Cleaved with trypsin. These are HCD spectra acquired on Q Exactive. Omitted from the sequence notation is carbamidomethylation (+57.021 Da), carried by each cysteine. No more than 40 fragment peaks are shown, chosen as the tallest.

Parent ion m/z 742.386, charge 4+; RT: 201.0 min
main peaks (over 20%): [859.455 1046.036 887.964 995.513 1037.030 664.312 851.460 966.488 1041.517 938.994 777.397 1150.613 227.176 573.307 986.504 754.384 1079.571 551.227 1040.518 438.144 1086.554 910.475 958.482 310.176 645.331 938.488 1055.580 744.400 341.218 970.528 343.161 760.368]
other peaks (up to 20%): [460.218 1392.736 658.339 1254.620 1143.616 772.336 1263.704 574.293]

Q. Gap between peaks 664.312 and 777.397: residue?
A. The step is 113.085; leucine or isoleucine (L/I) has residue mass 113.084 and matches it.

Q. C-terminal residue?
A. Lysine, K.

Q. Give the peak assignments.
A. b2 (227.176), y2 (310.176), b3 (341.218), int. NYC (438.144), int. INYC (551.227), y15+++ (573.307), b5 (664.312), y13++ (754.384), b6-NH3 (760.368), b6 (777.397), y7 (851.460), y15++ (859.455), y16++ (887.964), y17++ (938.488), y17++ M+1 (938.994), y18-NH3++ (958.482), y8 (966.488), y19-H2O++ (986.504), y19++ (995.513), y20-H2O++ (1037.030), y20++ (1046.036), y9 (1079.571), y21-H2O++ (1086.554), y10 (1150.613), y11 (1263.704), y12 (1392.736)

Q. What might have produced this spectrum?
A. LINYCLVTGGTGPLDELAIN(+0.98)GQKEVYK [firm, 99%]

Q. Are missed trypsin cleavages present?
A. 1 found, after K23.

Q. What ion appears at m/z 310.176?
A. What appears at m/z 310.176 is y2, namely the last 2 residues (YK), charge 1+.

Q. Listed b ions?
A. b2, b3, b5 and b6.